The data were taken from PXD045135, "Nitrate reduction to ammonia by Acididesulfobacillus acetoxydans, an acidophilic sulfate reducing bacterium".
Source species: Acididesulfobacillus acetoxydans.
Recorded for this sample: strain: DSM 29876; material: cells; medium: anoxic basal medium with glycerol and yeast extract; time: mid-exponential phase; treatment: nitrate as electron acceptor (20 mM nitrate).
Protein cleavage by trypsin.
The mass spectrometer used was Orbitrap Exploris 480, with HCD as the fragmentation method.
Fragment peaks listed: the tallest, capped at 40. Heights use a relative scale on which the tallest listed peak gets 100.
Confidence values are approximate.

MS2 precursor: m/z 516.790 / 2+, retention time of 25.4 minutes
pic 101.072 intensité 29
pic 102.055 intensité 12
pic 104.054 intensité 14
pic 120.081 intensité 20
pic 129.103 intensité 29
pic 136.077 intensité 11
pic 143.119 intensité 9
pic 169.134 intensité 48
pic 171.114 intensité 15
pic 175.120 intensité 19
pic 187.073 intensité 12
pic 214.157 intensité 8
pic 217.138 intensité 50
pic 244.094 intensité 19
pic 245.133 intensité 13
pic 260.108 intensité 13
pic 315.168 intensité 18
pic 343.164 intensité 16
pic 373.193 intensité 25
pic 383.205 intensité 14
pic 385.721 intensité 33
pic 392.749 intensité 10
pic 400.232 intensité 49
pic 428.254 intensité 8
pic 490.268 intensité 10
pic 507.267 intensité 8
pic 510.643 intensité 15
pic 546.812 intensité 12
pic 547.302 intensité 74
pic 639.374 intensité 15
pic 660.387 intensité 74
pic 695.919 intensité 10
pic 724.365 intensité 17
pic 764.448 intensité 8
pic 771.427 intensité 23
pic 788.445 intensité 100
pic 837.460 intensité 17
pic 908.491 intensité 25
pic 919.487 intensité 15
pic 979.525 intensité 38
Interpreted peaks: 175.120 y1 | 400.232 y3 | 547.302 y4 | 660.387 y5 | 788.445 y6 | 919.487 y7 | 245.133 b2 | 373.193 b3 | 383.205 y3-NH3 | 771.427 y6-NH3 | 217.138 a2 | 260.108 int(MQ) | 101.072 imm. Q | 104.054 imm. M | 120.081 imm. F
Peptide: LMQIFPQR
Chance of being right: 0.99
Monoisotopic mass: 1031.5586 Da
Matched intensity: 56%
Bonds covered: 6 of 7
Protein match: Large ribosomal subunit protein uL13 (rplM, A0A8S0XVB5)
Taxon: Acididesulfobacillus acetoxydans
Measured neutral mass: 1031.565 Da